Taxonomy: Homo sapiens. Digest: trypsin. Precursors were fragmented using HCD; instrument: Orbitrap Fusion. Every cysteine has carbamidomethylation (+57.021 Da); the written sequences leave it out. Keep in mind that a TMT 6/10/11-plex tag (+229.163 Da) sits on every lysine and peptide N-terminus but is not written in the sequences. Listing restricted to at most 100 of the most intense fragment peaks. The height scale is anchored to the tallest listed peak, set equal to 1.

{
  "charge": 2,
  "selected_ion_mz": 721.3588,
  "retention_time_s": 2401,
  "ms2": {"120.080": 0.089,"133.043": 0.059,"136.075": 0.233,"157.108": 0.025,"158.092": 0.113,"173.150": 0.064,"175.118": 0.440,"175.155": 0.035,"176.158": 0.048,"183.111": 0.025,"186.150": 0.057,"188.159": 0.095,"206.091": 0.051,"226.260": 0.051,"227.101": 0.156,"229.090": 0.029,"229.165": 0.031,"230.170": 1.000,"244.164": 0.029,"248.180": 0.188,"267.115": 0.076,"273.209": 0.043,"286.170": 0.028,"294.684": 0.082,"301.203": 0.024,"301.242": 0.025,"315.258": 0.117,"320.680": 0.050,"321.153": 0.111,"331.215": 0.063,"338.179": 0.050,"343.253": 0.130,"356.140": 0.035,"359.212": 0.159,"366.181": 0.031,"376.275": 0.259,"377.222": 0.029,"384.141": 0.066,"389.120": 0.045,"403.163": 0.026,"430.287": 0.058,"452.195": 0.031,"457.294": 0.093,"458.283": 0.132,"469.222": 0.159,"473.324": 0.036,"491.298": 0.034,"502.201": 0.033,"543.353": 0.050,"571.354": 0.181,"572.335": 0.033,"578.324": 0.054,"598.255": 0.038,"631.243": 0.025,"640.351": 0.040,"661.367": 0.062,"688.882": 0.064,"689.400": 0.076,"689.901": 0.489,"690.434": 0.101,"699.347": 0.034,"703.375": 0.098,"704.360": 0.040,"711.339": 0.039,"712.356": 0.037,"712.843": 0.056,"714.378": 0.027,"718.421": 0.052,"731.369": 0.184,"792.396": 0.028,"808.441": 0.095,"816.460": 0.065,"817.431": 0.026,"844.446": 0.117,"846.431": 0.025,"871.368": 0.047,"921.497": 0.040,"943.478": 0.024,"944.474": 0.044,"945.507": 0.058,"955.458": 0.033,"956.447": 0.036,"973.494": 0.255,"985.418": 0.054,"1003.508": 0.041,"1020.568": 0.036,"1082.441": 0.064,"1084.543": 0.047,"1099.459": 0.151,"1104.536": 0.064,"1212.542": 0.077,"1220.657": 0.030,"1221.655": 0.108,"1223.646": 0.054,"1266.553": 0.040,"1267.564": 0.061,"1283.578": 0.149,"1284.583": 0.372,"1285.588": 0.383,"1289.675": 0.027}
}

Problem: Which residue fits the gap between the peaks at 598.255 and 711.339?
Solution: The gap equals 113.084 and corresponds to leucine or isoleucine (L/I), which has a residue mass of 113.084.

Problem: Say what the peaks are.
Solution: 175.12 y1; 338.18 y2; 469.22 y3; 598.26 y4; 711.34 y5; 871.37 y6; 985.42 y7; 1099.46 y8; 343.25 b1; 457.29 b2; 731.37 b4; 844.45 b5; 973.49 b6; 1104.54 b7; 157.11 y1-H2O; 158.09 y1-NH3; 321.15 y2-NH3; 452.20 y3-NH3; 1082.44 y8-NH3; 315.26 a1; 543.35 a3; 703.38 a4; 816.46 a5; 712.36 precursor-H2O^2+; 712.84 precursor-NH3^2+; 389.12 int(NNC); 403.16 int(CLE); 133.04 Imm-C(cam); 136.08 Imm-Y; 230.17 tag ion

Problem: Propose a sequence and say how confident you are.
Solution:
1. LNNCLEMYR, secure, 99%